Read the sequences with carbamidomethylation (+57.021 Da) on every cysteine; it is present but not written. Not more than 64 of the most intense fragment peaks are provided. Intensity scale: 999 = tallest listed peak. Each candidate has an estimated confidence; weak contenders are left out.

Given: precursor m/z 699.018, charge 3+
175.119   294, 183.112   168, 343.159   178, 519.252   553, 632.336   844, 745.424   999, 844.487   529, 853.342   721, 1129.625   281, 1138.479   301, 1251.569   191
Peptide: AHDEANSAGIGDLVLINETR (probable, 90%)
Modified residues: none; Elemental formula: C87H143N27O33; Theoretical neutral mass: 2094.0342 Da; Explained intensity: 97%; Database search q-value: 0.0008; Source protein: Small ribosomal subunit protein uS17 (rpsQ, A0AAD3ZZC7); Position in protein: 73-92; Measured neutral mass: 2094.032 Da; Order not fixed by the main ion series: A1-G9, G11-D12, N17-T19
Marked peaks:
y1 175.119
int GIGD 343.159
y4 519.252
y5 632.336
y6 745.424
y7 844.487
b9 853.342
y10 1129.625
b12 1138.479
b13 1251.569

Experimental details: Origin (species): Microbacterium sp. Recorded for this sample: strain: HG3. Digestion protease: trypsin. Acquisition instrument: Q Exactive HF.